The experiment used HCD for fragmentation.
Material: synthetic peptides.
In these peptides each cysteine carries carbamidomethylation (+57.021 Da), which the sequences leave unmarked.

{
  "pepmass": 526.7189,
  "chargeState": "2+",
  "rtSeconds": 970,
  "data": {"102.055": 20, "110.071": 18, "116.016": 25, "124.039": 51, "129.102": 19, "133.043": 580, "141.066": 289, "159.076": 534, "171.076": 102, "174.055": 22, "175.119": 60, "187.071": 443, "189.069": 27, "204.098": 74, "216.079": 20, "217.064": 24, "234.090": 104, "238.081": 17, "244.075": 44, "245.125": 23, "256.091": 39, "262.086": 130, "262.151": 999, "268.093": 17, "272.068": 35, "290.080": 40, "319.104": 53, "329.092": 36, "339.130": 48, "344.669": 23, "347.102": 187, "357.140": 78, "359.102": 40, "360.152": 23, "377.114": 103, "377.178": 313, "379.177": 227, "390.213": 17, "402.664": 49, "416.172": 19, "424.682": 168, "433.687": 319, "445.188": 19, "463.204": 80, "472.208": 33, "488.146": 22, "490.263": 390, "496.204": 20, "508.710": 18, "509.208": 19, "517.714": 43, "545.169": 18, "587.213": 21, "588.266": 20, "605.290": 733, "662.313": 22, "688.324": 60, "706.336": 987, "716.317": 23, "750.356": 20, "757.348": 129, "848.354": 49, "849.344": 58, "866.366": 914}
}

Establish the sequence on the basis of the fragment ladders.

The 2+ precursor at m/z 526.7189 corresponds to a neutral mass of 1051.423 Da.

y series, reading in from the C-terminus, initial value water plus a proton (19.018):
y1 175.119: +156.101 = R
y2 262.151: +87.032 = S
y3 377.178: +115.027 = D
y4 490.263: +113.085 = L/I
y5 605.290: +115.027 = D
y6 706.336: +101.046 = T
y7 866.366: +160.030 = C(+57.02)
Delta mass, final y ion to intact peptide (MH+): 186.06 = a gap that could be W, or A + D, or E + G

Start at 1.007 (a proton) and follow the b series from the N-terminus:
b? 187.071: +186.064 = a gap that could be W, or A + D, or E + G
b? 347.102: +160.031 = C(+57.02)

Combined: <gap 186.064>CTDLDSR. These steps give only the mass of each gap. Any L could be I.

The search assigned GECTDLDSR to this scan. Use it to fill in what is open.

186.064: GE, 186.064 by calculation
The whole peptide comes to 1051.424 Da, against 1051.423 measured.

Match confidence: 99%
Labelled peaks:
immonium E	102.055
immonium C(cam)	133.043
a2	159.076
y1	175.119
b2	187.071
internal-CT-28	234.090
internal-CT-18	244.075
y2-17	245.125
internal-CT	262.086
y2	262.151
internal-EC-18	272.068
internal-EC	290.080
a3	319.104
b3-18	329.092
y6-18^2	344.669
b3	347.102
internal-CTD-18	359.102
y3-17	360.152
internal-CTD	377.114
y3	377.178
y7-18^2	424.682
y7^2	433.687
y4	490.263
parent-18^2	517.714
b5-18	545.169
y5-17	588.266
y5	605.290
y6-18	688.324
y6	706.336
y7-18	848.354
y7-17	849.344
y7	866.366